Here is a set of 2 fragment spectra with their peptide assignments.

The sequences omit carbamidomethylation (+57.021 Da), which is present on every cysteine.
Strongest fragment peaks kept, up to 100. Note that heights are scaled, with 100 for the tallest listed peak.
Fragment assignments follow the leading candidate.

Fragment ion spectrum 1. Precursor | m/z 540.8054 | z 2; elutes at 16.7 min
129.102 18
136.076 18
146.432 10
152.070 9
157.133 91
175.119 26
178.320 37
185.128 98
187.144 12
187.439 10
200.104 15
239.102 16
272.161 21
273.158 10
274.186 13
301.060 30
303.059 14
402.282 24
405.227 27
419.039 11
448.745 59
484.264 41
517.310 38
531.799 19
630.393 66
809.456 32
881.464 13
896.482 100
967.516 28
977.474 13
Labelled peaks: {"y7": 896.48, "b2": 185.13, "a2": 157.13, "y7++": 448.75, "y8++": 484.26, "y6": 809.46, "y8": 967.52, "y6++": 405.23, "y1": 175.12, "b3": 272.16, "prec-H2O++": 531.80}
Rank 1: LASLEELKR and a sodium ion in place of a proton (+21.982 Da), position not fixed by the fragments (0.90)

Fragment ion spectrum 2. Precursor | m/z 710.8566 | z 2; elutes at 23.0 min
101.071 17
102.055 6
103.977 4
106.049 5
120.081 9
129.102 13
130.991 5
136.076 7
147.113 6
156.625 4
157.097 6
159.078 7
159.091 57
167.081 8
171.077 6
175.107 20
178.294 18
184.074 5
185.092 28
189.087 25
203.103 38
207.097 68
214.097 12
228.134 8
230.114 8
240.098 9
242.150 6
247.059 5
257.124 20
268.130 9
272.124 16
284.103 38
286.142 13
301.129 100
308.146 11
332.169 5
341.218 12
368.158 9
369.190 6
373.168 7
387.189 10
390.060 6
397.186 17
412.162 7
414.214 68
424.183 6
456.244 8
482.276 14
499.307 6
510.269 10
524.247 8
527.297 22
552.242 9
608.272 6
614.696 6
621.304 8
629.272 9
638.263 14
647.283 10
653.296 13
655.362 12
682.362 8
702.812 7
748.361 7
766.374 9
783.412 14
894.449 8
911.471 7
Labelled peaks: {"b2": 301.13, "b3": 414.21, "y2": 207.10, "imm. W": 159.09, "internal TT": 203.10, "b2-NH3": 284.10, "internal TT-H2O": 185.09, "y2-H2O": 189.09, "b4": 527.30, "internal QQ": 257.12, "internal TT-CO": 175.11, "b3-NH3": 397.19, "imm. Q": 101.07, "b6": 783.41, "internal NLL": 341.22, "b5": 655.36, "y3": 308.15, "b4-NH3": 510.27, "b7-NH3": 894.45, "internal NL": 228.13, "internal QT": 230.11, "b7": 911.47, "internal LQ": 242.15, "y1": 106.05}
Rank 1: WNLLQQQTTTTS (0.99)

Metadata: Peptides were generated by digestion with trypsin. Note that the instrument was Orbitrap Fusion Lumos.